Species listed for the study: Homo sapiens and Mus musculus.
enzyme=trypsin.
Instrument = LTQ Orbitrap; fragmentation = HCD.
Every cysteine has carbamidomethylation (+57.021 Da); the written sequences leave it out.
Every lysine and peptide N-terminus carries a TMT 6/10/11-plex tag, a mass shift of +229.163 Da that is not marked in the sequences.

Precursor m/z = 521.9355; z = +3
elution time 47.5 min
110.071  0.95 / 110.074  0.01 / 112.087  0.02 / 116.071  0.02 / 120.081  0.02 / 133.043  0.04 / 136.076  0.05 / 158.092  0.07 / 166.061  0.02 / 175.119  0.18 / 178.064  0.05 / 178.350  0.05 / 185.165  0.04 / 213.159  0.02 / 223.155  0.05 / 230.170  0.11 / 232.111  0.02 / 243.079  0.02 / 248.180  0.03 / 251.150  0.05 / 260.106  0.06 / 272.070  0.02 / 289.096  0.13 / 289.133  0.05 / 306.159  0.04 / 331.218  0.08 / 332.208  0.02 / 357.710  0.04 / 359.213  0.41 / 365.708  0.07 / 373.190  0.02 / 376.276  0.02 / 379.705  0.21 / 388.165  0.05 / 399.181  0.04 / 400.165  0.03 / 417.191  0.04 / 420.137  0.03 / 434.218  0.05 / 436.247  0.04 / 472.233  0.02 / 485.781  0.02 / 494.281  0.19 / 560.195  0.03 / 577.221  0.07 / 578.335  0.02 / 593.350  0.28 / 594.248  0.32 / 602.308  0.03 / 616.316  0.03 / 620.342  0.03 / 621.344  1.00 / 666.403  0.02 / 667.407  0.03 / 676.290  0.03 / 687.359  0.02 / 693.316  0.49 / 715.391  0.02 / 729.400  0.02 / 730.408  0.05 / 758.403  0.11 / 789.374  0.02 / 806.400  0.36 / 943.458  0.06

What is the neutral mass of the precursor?
M = (m/z − 1.00728) × 3 = 1562.785 Da.

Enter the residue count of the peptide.
It contains 10 residues.

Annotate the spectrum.
| m/z | ion |
|---|---|
| 110.071 | immonium H |
| 112.087 | immonium R-NH3 |
| 133.043 | immonium C(cam) |
| 136.076 | immonium Y |
| 158.092 | y(1)-NH3 |
| 175.119 | y(1) |
| 185.165 | int. LV-CO |
| 213.159 | int. LV |
| 223.155 | int. HL-CO |
| 230.170 | tag ion |
| 232.111 | int. VC-CO |
| 251.150 | int. HL |
| 260.106 | int. VC |
| 289.096 | int. CQ |
| 289.133 | y(2)-NH3 |
| 306.159 | y(2) |
| 331.218 | a(1) |
| 359.213 | b(1) |
| 373.190 | int. LVC |
| 379.705 | b(4)^2+ |
| 388.165 | int. VCQ |
| 417.191 | y(3)-NH3 |
| 420.137 | int. CQM |
| 434.218 | y(3) |
| 436.247 | b(5)^2+ |
| 472.233 | y(7)^2+ |
| 485.781 | b(6)^2+ |
| 494.281 | a(2) |
| 577.221 | y(4)-NH3 |
| 593.350 | a(3) |
| 594.248 | y(4) |
| 621.344 | b(3) |
| 676.290 | y(5)-NH3 |
| 693.316 | y(5) |
| 730.408 | a(4) |
| 758.403 | b(4) |
| 789.374 | y(6)-NH3 |
| 806.400 | y(6) |
| 943.458 | y(7) |

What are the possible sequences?
EYVHLVCQMR
Estimated confidence: 0.99

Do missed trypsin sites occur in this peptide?
Missed sites: 0.

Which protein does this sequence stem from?
E3 ubiquitin-protein ligase HUWE1 (HUWE1, Q7Z6Z7, Homo sapiens), residues 4205 to 4214; it is shared, with other genes numbering 1.

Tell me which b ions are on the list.
b1, b3, b4, b5 and b6.